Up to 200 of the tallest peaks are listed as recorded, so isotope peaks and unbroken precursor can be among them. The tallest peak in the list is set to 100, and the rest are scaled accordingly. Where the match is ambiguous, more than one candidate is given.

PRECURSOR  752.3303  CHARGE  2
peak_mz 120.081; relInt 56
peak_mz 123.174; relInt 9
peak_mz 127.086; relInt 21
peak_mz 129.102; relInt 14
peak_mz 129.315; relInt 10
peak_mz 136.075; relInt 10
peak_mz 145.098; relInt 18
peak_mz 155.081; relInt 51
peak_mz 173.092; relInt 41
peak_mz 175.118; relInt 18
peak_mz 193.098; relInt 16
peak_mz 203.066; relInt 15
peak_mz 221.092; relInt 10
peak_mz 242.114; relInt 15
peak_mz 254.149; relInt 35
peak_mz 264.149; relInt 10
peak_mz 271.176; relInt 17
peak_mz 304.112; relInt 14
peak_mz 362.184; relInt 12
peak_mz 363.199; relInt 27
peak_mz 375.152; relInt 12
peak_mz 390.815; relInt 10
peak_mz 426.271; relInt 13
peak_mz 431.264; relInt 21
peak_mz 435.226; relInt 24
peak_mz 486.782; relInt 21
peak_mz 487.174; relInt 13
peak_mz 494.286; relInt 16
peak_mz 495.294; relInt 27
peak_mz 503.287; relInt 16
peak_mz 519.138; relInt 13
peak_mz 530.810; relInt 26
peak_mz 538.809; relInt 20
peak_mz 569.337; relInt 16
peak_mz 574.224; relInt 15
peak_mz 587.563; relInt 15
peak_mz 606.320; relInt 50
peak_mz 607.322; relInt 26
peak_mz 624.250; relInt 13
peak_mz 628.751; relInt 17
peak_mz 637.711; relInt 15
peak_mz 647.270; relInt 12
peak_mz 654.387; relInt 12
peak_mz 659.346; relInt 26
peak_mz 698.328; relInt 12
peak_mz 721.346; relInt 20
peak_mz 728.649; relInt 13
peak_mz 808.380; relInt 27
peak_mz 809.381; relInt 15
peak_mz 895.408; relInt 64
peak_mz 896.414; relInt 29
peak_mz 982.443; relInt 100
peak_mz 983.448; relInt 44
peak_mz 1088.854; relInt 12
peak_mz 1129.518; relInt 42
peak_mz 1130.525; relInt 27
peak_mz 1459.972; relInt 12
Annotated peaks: 982.443 is y10, 895.408 is y9, 120.081 is F immonium, 155.081 is b2-H2O, 606.320 is y6, 983.448 is y10 M+1, 1129.518 is y11, 173.092 is b2, 896.414 is y9 M+1, 1130.525 is y11 M+1, 808.380 is y8, 363.199 is y3, 607.322 is y6 M+1, 721.346 is y7, 145.098 is a2, 175.118 is y1, 809.381 is y8 M+1, 242.114 is b3-H2O, 203.066 is int(SD), 304.112 is int(TSD), 375.152 is b4
Putative IDs:
1. ATSDFSSSDSGVSTR	0.99
Modifications: none
Molecular formula: C59H94N18O28
Calculated mass: 1502.6485 Da
Precursor error: -1.6 ppm
Explained intensity: 55%
Cleavages seen: 9 of 14
Protein: Uncharacterized protein (PTSG_10911, F2URD1)
Protein positions: 1235-1249
Protein's organism: Salpingoeca rosetta
Measured neutral mass: 1502.646 Da
Residues whose order the peaks leave open: A1-T2, S3-D4, S10-V12, S13-T14

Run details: Photoaffinity probe (7.5 µM) labelling with UV crosslinking, then click chemistry to biotin-TAMRA. Streptavidin enrichment with on-bead trypsin/Lys-C digestion, or in-gel digestion. Nano-LC on a 50 cm C18 column, DDA on Q Exactive Plus/HF. The protease here was trypsin.